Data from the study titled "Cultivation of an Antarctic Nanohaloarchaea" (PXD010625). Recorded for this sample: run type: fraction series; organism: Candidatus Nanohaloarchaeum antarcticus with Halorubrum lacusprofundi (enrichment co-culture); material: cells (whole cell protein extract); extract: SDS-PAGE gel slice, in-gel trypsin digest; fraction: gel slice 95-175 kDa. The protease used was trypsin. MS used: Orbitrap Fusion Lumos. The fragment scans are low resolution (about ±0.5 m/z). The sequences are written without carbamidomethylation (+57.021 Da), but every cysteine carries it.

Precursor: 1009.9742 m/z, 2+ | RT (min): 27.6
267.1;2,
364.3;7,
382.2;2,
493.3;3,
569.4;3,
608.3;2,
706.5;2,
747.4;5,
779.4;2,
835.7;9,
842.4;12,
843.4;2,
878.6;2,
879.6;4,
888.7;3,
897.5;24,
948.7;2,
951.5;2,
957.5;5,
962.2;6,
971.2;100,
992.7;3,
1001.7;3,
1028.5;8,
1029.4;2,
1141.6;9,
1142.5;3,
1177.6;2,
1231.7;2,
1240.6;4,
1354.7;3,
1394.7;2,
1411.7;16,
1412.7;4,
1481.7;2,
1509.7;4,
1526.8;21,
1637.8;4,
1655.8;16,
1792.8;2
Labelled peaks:
- y5, 569.4
- y8, 842.4
- y9, 957.5
- y10, 1028.5
- y11, 1141.6
- y12, 1240.6
- y13, 1354.7
- y14, 1411.7
- y14++, 706.5
- y15, 1526.8
- y16, 1655.8
- y17, 1792.8
- b3, 364.3
- b4, 493.3
- b5, 608.3
- b7, 779.4
- b8, 878.6
- b11, 1177.6
- b17++, 879.6
- y14-NH3, 1394.7
- y15-NH3, 1509.7
- y16-H2O, 1637.8
- y8 M+1, 843.4
- y10 M+1, 1029.4
- y11 M+1, 1142.5
- y14 M+1, 1412.7
Interpretation: LIHEN[Deamidated]GNVLADSGEGYSSR
How sure: 0.98
Explained intensity: 46%; Observed mass: 2017.934 Da